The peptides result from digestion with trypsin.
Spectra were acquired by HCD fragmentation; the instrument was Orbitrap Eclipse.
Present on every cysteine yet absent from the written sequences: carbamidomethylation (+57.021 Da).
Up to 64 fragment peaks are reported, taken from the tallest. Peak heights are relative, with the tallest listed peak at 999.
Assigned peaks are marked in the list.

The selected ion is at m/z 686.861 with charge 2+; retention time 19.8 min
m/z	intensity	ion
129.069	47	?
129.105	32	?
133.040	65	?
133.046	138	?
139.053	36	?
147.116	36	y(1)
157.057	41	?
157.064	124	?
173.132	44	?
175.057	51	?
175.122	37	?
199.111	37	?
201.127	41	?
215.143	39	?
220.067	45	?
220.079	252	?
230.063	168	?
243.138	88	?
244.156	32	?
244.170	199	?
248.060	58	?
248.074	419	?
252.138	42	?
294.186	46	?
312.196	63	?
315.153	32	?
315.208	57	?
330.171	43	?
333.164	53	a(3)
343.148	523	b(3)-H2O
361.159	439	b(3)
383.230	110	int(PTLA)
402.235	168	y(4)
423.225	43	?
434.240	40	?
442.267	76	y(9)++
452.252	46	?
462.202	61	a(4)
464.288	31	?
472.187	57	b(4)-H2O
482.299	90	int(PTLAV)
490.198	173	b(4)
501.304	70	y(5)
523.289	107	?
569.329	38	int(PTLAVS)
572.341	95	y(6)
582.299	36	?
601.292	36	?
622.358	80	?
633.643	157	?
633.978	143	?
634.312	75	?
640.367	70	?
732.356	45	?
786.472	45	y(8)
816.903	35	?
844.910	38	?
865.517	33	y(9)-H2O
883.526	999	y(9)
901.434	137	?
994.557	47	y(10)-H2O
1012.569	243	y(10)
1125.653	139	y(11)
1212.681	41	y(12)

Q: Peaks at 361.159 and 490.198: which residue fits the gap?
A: The spacing comes out at 129.039. That corresponds to glutamate (E), residue mass 129.043.

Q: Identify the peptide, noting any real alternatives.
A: CSLEPTLAVSAPK
P(correct): 0.99
Competing matches: -